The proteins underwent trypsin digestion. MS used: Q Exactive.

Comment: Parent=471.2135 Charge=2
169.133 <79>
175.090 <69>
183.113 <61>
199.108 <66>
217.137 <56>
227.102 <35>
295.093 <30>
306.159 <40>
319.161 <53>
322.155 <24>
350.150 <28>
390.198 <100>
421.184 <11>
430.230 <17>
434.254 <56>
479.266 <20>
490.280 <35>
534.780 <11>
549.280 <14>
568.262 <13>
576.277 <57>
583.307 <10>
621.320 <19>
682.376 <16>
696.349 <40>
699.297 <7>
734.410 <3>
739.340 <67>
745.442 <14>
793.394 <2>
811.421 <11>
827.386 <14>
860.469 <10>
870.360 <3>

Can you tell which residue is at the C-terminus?
It is lysine (K).

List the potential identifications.
* AMYWAGDK: very strong, 98%

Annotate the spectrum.
y3: 319.161
y4: 390.198
y5: 576.277
y6: 739.340
a2: 175.090
internal YWA: 421.184

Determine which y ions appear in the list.
y3, y4, y5 and y6.

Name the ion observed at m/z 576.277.
That's y5 at m/z 576.277, in other words the last 5 residues (WAGDK), charge 1+.

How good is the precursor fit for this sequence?
m/z (calc) = 471.2129; error = +1.2 ppm.